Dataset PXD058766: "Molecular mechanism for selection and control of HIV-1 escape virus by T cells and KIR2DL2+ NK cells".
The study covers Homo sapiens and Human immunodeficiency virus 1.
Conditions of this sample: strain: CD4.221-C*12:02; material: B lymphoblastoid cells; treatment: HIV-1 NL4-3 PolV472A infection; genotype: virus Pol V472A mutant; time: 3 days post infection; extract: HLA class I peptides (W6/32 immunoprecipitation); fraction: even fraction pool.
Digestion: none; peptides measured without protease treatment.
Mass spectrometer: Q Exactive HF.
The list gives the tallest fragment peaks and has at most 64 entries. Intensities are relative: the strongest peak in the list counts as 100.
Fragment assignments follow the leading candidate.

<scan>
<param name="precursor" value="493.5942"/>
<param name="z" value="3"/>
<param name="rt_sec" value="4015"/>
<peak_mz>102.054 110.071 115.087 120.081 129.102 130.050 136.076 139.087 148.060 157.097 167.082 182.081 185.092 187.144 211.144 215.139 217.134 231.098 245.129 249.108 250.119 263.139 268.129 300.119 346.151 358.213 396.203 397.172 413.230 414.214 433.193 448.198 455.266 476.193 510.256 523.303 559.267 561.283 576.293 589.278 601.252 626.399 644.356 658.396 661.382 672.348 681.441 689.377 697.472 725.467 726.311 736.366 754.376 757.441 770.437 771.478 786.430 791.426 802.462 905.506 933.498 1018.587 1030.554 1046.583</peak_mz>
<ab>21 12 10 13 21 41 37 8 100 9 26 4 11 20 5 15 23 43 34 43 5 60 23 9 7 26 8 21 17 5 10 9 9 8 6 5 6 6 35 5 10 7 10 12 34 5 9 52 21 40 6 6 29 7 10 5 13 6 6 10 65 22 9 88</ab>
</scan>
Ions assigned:
mz,ion
102.054,immonium E
110.071,immonium H
120.081,immonium F
130.050,y(1)-H2O
136.076,immonium Y
148.060,y(1)
157.097,int PS-CO
167.082,int PS-H2O
185.092,int PS
211.144,int LP
217.134,int PF-CO
231.098,y(2)-H2O
245.129,int PF
249.108,y(2)
358.213,int LPF
396.203,b(3)-NH3
413.230,b(3)
414.214,int HYL
433.193,y(4)
448.198,int FHY
455.266,int PFLP
559.267,b(4)-NH3
561.283,int FHYL
576.293,b(4)
661.382,a(5)
672.348,b(5)-NH3
689.377,b(5)
786.430,b(6)
905.506,a(7)
933.498,b(7)
1018.587,a(8)
1046.583,b(8)
Putative peptide: KFHYLPFLPSTE, very high, 99%
Modifications: none; Monoisotopic mass: 1477.7606 Da; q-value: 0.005; From protein: HLA class II histocompatibility antigen, DR alpha chain (HLA-DRA, P01903); Protein positions: 172-183; Precursor neutral mass: 1477.761 Da